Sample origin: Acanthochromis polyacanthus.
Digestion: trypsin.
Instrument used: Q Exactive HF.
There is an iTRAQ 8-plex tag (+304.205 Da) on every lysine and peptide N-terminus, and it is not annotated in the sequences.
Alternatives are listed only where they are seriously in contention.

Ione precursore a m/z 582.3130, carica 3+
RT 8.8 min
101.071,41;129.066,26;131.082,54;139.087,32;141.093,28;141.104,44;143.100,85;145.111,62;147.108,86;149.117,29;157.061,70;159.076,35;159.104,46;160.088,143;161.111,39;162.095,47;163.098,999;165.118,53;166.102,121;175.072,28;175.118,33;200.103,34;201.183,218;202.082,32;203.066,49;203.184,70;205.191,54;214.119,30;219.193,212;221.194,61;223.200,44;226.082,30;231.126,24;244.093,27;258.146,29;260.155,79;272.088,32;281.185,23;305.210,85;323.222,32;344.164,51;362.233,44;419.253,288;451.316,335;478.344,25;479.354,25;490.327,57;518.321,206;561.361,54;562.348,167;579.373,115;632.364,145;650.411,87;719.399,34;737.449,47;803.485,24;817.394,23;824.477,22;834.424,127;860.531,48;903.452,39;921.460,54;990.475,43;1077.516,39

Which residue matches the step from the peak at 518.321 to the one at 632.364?
Observed 114.043, residue mass 114.043, matched to asparagine (N).

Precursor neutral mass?
A neutral mass of 1743.917 Da follows from (m/z − 1.00728) × 3.

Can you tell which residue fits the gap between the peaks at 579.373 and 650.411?
The separation is 71.038, consistent with alanine (A) at residue mass 71.037.

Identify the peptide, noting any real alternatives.
1. NVNSDSSSAQK	secure, 99%

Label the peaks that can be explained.
101.071: Q immonium; 305.210: cleaved tag; 419.253: b1; 451.316: y1; 490.327: a2; 518.321: b2; 561.361: y2-H2O; 562.348: y2-NH3; 579.373: y2; 632.364: b3; 650.411: y3; 719.399: b4; 737.449: y4; 817.394: b5-NH3; 824.477: y5; 834.424: b5; 903.452: b6-H2O; 921.460: b6; 990.475: b7-H2O; 1077.516: b8-H2O